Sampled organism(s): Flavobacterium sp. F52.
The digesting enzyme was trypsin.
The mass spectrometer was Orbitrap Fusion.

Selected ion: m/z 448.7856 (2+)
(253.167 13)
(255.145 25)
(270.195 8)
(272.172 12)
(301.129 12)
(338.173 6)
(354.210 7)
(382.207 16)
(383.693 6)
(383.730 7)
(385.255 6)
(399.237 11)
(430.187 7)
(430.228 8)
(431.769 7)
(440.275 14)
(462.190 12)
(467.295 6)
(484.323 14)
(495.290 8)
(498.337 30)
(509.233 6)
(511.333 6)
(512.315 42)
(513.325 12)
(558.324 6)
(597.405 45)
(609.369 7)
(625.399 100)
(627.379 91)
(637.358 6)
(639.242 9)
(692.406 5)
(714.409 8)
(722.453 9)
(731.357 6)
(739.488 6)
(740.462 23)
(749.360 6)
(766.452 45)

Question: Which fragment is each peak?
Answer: 272.172 y2, 385.255 y3, 498.337 y4, 627.379 y5, 270.195 b2, 399.237 b3, 512.315 b4, 625.399 b5, 722.453 b6, 255.145 y2-NH3, 609.369 y5-H2O, 766.452 y6-NH3, 383.730 y6-NH3++, 253.167 b2-NH3, 382.207 b3-NH3, 495.290 b4-NH3, 484.323 a4, 597.405 a5, 440.275 p-NH3++

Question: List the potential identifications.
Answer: LRELIPR
ID confidence: very high
Other candidates: none close

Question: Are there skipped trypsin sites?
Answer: No cut occurred after R2, so the count is 1.

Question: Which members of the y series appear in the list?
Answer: y2, y3, y4 and y5.

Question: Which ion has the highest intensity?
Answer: What appears at m/z 625.399 is b5, namely the first 5 residues (LRELI), charge 1+.

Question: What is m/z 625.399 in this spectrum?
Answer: m/z 625.399 is assigned as b5, that is, the first 5 residues (LRELI), charge 1+.